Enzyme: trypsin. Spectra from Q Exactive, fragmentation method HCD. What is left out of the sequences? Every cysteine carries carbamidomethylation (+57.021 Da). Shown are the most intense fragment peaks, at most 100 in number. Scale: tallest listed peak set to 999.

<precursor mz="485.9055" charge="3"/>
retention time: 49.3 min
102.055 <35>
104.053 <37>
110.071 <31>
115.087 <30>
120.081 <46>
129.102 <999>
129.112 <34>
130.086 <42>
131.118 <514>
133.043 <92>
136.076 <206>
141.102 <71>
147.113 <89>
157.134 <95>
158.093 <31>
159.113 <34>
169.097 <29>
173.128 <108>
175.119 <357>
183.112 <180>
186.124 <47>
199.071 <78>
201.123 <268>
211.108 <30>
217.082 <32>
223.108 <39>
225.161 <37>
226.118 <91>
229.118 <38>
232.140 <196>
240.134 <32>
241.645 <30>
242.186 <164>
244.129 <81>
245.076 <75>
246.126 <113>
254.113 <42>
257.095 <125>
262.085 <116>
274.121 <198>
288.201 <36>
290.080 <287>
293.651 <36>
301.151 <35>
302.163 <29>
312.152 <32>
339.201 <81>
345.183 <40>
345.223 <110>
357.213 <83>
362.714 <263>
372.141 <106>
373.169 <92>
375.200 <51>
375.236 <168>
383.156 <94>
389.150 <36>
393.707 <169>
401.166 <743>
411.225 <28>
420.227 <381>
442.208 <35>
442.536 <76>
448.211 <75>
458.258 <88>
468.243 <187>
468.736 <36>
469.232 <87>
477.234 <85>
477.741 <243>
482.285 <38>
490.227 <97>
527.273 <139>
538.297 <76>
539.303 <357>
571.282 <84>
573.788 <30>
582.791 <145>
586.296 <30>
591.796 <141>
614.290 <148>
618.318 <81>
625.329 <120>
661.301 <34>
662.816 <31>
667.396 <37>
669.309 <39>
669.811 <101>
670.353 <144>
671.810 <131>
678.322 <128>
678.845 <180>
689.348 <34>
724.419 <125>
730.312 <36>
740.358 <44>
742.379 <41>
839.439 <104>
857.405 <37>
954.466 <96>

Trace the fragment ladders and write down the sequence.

Precursor m/z = 485.9055, charge = 3+, neutral mass = 1454.695 Da.

y ladder as read from the C-terminus, with water plus a proton (19.018) as the base:
y1 175.119: +156.101 = R
y2 232.140: +57.021 = G
y3 345.223: +113.083 = L/I
y4 482.285: +137.062 = H
y5 539.303: +57.018 = G
y6 667.396: +128.093 = K
y7 724.419: +57.023 = G
y8 839.439: +115.020 = a gap consistent with D
y9 954.466: +115.027 = D
Gap between the last y ion and the whole peptide (MH+): 501.24 = a gap (residues unknown)

That gives <501.24>D<115.020>GKGHLGR; these steps do not settle the rest. L = Leu or Ile.

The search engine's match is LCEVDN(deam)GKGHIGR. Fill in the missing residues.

LC(cam)EV weighs 501.226, for the gap of 501.24.
N(deam) weighs 115.027, for the gap of 115.020.
The peptide's calculated mass is 1454.694 Da.

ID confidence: 99%
Fragment assignments: 102.055 [E immonium]; 110.071 [H immonium]; 129.112 [R immonium]; 133.043 [C(cam) immonium]; 158.093 [y1-NH3]; 175.119 [y1]; 232.140 [y2]; 241.645 [y4(2+)]; 246.126 [a2]; 274.121 [b2]; 301.151 [int(N(deam)GK)]; 345.223 [y3]; 362.714 [y7(2+)]; 389.150 [int(CEV)]; 420.227 [y8(2+)]; 448.211 [y12(3+)]; 468.736 [y9-H2O(2+)]; 469.232 [y9-NH3(2+)]; 477.741 [y9(2+)]; 482.285 [y4]; 527.273 [y10(2+)]; 539.303 [y5]; 582.791 [y11-H2O(2+)]; 591.796 [y11(2+)]; 667.396 [y6]; 671.810 [y12(2+)]; 724.419 [y7]; 839.439 [y8]; 954.466 [y9]